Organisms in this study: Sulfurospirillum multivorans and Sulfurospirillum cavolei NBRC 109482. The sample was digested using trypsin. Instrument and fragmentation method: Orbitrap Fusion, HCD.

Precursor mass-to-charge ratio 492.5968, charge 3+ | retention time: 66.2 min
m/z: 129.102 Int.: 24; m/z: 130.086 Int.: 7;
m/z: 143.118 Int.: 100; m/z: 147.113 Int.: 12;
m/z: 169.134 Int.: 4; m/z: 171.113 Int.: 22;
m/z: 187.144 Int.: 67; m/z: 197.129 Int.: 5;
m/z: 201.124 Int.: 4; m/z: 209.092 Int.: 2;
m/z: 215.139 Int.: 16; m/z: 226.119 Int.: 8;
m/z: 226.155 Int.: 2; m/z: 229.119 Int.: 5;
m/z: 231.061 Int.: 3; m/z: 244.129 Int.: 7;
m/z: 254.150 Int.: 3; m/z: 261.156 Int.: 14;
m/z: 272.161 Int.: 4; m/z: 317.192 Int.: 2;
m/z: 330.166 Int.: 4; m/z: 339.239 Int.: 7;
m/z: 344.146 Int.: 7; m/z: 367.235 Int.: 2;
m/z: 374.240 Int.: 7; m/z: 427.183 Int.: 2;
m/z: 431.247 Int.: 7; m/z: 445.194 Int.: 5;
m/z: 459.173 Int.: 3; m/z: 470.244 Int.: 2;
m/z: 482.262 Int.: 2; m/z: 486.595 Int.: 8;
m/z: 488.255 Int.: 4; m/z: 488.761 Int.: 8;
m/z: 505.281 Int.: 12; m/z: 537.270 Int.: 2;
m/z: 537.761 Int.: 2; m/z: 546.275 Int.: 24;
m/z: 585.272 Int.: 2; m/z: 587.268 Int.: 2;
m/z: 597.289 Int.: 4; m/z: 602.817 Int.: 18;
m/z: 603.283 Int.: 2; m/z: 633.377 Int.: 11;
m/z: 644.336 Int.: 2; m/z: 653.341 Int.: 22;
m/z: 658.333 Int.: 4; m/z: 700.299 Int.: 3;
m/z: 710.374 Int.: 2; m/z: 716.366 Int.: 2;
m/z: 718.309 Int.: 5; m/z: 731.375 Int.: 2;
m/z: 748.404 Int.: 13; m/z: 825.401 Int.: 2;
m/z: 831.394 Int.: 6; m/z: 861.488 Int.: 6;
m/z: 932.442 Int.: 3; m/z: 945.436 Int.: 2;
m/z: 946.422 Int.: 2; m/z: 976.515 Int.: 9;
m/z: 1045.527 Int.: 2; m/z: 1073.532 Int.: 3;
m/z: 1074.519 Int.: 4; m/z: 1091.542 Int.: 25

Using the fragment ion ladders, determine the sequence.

Charge 3+ and m/z 492.5968 put the neutral mass of the precursor at 1474.769 Da.

Reading from the C-terminal end, the y series starts at water plus a proton (19.018):
y1 147.113: +128.095 = K
y2 261.156: +114.043 = N
y3 374.240: +113.084 = L/I
y4 505.281: +131.041 = M
y5 633.377: +128.096 = K
y6 748.404: +115.027 = D
y7 861.488: +113.084 = L/I
y8 976.515: +115.027 = D
y9 1091.542: +115.027 = D
Delta (MH+ - last y): 384.23 = a gap, left open

b fragments, read from the N-terminus, starting with one proton (1.007):
b2 171.113: +170.106 = a gap that fits A + V, or G + L/I (order open)
b3 272.161: +101.048 = T

b 272.161 plus y 1091.542 differs from the neutral mass plus two protons by 113.08 = L/I

Sequence with mass gaps: <gap 170.106>TLDDLDKMLNK. Read L as L or I.

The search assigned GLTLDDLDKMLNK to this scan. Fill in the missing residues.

170.106 = GL (calculated 170.106)
Calculated mass 1474.770 Da; observed 1474.769 Da.

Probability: 99%
Fragment assignments:
ion	m/z
y1-H2O	129.102
y1-NH3	130.086
a2	143.118
y1	147.113
b2	171.113
internal LT-CO	187.144
internal LT-H2O	197.129
internal LD-CO	201.124
internal LT	215.139
internal LD	229.119
internal DD	231.061
y2-NH3	244.129
b3-H2O	254.150
y2	261.156
b3	272.161
y5++	317.192
internal TLD	330.166
internal LDD	344.146
b4-H2O	367.235
y3	374.240
y7++	431.247
internal TLDD	445.194
internal DDLD	459.173
b5-H2O	482.262
p-H2O+++	486.595
y4-NH3	488.255
y8++	488.761
y4	505.281
y9-H2O++	537.270
y9-NH3++	537.761
y9++	546.275
b6-H2O	597.289
y10++	602.817
y5	633.377
y11-H2O++	644.336
y11++	653.341
b7-H2O	710.374
y6-NH3	731.375
y6	748.404
b8-H2O	825.401
y7	861.488
y8	976.515
y9-H2O	1073.532
y9-NH3	1074.519
y9	1091.542